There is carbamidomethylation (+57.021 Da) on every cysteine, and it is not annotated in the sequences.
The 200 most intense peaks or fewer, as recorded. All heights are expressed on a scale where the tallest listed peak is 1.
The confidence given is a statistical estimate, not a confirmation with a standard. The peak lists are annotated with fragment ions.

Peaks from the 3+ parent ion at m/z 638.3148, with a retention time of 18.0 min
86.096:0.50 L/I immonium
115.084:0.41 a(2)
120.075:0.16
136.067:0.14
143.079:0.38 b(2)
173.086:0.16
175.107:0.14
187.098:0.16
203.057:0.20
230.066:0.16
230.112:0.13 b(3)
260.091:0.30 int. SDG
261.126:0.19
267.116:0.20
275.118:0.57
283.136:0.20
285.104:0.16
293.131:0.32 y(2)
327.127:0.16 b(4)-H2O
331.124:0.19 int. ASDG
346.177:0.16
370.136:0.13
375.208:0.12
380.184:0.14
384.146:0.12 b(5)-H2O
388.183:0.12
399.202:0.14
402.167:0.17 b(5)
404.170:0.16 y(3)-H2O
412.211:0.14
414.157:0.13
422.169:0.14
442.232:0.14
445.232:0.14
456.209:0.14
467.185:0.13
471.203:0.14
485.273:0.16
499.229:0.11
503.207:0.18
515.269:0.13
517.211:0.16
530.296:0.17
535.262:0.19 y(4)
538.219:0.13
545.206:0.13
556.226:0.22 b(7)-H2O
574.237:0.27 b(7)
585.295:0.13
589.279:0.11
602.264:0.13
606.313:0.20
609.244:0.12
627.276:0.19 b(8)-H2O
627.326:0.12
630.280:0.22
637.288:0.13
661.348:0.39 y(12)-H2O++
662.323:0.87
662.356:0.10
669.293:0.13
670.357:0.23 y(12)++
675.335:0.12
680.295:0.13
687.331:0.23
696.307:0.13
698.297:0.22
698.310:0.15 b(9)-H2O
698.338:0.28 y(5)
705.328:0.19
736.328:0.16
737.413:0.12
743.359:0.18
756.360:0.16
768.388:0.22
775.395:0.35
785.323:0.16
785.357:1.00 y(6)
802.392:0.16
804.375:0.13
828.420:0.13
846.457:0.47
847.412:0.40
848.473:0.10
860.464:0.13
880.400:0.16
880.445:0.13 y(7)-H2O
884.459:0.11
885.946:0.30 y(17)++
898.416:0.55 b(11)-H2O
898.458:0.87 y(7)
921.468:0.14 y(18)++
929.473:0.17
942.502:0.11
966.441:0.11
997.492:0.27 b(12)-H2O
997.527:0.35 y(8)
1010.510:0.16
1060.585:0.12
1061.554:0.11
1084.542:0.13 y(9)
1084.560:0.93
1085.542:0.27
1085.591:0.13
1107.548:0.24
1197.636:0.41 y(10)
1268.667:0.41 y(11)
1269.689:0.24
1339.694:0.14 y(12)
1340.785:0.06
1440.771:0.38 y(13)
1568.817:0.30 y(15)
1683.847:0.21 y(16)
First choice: AASDGATAALSVISYLEHH
Confidence: 99%
Calculated monoisotopic mass: 1911.9327 Da; Intensity explained: 41%; Bond coverage: 16 of 18; Source protein: Thioredoxin reductase (trxB, P56431); Position in protein: 293-311; Precursor neutral mass: 1911.923 Da; Cleavage: one end was not made by the enzyme

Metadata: The digestion used trypsin.